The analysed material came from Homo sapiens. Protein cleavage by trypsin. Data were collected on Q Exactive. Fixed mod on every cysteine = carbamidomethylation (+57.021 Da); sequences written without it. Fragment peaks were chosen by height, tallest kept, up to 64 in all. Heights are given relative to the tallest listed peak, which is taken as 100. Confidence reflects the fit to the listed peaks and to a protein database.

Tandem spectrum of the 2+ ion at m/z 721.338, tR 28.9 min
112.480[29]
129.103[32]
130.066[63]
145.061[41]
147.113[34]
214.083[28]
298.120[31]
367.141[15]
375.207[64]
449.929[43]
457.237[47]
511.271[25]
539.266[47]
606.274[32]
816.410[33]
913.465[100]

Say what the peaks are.
- 147.113: y1
- 375.207: y3
- 606.274: y5
- 816.410: y7
- 913.465: y8
- 457.237: y8^2
- 298.120: b2
- 129.103: y1-H2O
- 367.141: b3-H2O
- 145.061: internal SG
- 539.266: internal PPICA

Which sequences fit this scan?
{"(pyro)-QWSGSPPICAPMK": 0.99}

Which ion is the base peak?
The peak at m/z 913.465 belongs to y8, i.e. the last 8 residues (PPICAPMK), charge 1+.

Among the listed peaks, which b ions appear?
b2.